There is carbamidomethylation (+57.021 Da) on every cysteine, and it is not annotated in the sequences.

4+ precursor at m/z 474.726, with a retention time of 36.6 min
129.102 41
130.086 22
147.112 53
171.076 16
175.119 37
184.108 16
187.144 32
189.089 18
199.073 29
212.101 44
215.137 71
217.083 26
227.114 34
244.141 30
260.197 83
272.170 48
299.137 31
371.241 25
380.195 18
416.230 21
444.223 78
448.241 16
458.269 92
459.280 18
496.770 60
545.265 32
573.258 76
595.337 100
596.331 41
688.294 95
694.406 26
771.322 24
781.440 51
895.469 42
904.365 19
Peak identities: 175.119 [y1] | 272.170 [y2] | 371.241 [y3] | 458.269 [y4] | 595.337 [y5] | 694.406 [y6] | 781.440 [y7] | 895.469 [y8] | 448.241 [y8^2] | 496.770 [y9^2] | 244.141 [b2] | 444.223 [b4] | 573.258 [b5] | 688.294 [b6] | 904.365 [b8] | 545.265 [y10-18^2] | 227.114 [b2-17] | 771.322 [b7-18] | 184.108 [internal PN-28] | 189.089 [internal DT-28] | 199.073 [internal DT-18] | 212.101 [internal PN] | 217.083 [internal DT] | 299.137 [internal PNS]
Candidate: SRAEEDTDPNSVHSVPR 0.99
Modifications: none; Chemical formula: C76H122N26O31; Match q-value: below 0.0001; Observed mass: 1894.875 Da; Order not fixed by the main ion series: S1-R2, A3-E4, T7-D8

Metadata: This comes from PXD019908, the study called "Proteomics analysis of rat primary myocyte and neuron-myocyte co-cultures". The sample was prepared from Rattus norvegicus. Peptides were generated by digestion with trypsin. Mass spectrometer used: Q Exactive.